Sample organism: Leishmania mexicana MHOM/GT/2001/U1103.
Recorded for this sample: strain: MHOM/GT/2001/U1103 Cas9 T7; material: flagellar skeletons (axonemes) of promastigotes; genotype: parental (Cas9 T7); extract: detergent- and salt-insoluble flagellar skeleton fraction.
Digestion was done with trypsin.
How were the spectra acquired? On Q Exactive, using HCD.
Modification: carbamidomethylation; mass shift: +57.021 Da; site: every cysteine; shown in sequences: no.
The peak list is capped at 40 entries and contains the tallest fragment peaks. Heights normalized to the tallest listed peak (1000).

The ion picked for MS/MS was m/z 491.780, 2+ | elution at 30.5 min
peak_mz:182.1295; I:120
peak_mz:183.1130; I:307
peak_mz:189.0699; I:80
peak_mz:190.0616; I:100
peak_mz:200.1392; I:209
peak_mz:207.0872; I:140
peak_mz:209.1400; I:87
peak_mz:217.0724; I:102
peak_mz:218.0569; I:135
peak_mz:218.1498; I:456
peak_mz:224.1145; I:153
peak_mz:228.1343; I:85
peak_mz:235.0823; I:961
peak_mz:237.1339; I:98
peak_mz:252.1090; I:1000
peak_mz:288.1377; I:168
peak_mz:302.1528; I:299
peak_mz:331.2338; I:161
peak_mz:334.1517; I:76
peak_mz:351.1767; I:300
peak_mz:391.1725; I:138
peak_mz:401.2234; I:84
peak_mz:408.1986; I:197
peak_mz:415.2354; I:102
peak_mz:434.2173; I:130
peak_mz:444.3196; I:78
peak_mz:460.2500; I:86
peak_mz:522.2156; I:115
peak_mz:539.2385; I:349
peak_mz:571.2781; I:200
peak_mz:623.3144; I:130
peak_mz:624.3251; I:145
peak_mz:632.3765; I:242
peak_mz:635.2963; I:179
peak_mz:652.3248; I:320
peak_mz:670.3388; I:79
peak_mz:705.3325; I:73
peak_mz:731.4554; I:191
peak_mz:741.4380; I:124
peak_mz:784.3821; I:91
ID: NHVGMLLAK
Confidence: 99%
Theoretical neutral mass: 981.5430 Da; Bonds covered: 6 of 8; Measured neutral mass: 981.545 Da; Residues the ladder does not order: N1-H2, A8-K9
Fragment assignments: 252.1090 [b2]; 235.0823 [b2-NH3]; 218.1498 [y2]; 539.2385 [b5]; 652.3248 [b6]; 351.1767 [b3]; 302.1528 [internal-GML]; 632.3765 [y6]; 200.1392 [y2-H2O]; 408.1986 [b4]; 731.4554 [y7]; 635.2963 [b6-NH3]; 288.1377 [internal-VGM]; 331.2338 [y3]; 224.1145 [a2]; 624.3251 [a6]; 391.1725 [b4-NH3]; 522.2156 [b5-NH3]; 415.2354 [internal-GMLL]; 237.1339 [internal-HV]; 209.1400 [internal-HV-CO]; 401.2234 [internal-VGML]; 189.0699 [internal-GM]; 444.3196 [y4]; 334.1517 [b3-NH3]